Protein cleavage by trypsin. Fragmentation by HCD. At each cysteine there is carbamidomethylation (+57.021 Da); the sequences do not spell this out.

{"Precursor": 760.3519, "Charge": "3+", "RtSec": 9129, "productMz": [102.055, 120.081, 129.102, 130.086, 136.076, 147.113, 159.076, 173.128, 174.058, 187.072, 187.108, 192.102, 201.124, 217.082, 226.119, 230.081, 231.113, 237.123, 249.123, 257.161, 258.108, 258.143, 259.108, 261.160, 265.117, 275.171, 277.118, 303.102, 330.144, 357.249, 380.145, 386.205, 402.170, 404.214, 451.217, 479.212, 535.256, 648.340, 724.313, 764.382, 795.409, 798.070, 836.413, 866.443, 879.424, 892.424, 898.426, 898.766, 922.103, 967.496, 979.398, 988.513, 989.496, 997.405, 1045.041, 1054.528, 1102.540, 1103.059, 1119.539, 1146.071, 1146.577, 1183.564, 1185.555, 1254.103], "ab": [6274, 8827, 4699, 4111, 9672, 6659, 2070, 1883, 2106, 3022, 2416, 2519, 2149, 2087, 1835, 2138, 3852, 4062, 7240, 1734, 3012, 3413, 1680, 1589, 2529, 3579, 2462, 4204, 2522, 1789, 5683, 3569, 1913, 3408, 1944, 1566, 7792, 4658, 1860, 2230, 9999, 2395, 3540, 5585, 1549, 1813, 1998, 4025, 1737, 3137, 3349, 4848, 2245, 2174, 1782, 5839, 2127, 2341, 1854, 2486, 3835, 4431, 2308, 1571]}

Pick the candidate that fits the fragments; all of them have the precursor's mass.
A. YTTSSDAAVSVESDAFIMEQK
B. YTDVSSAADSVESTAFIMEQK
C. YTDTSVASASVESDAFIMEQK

Answer: B

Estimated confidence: confident
Assignments: 102.055 imm. E, 120.081 imm. F, 129.102 y1-H2O, 130.086 y1-NH3, 136.076 imm. Y, 147.113 y1, 159.076 int. SA, 187.072 int. AD, 187.108 int. VS, 217.082 int. TD, 237.123 a2, 257.161 y2-H2O, 258.108 int. EQ, 258.143 y2-NH3, 261.160 int. FI, 265.117 b2, 275.171 y2, 380.145 b3, 386.205 y3-H2O, 404.214 y3, 451.217 a4, 479.212 b4, 535.256 y4, 648.340 y5, 724.313 b7, 795.409 y6, 866.443 y7, 967.496 y8, 979.398 b10-H2O, 997.405 b10, 1054.528 y9, 1183.564 y10